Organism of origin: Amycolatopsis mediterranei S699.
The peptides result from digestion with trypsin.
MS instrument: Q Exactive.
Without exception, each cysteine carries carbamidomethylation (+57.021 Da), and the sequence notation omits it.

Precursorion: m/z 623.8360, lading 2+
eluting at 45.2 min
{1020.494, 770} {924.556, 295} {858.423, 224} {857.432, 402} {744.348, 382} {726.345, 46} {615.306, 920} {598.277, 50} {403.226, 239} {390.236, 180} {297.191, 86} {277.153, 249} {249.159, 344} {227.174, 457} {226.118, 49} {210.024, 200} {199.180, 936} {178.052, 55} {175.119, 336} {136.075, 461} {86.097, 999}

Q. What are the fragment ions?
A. 175.12 y1+ +R, 403.23 y3+ +LD, 615.31 y5+ +PD, 744.35 y6+ +E, 857.43 y7+ +L, 1020.49 y8+ +Y, 227.17 b2+ +LI, 390.24 b3+ +Y, 598.28 y5-NH3+, 199.18 a2+, 249.16 IY-CO internal, 277.15 IY internal, 86.10 imm. L/I, 136.08 imm. Y

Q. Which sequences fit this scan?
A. LIYLEPDLDR
Confidence: 99%

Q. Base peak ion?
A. Assignment for m/z 86.097: imm. L/I, i.e. the immonium ion of leucine or isoleucine.

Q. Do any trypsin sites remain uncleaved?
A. None.

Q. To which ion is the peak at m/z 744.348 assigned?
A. That's y6+ at m/z 744.348, in other words the last 6 residues (EPDLDR), charge 1+.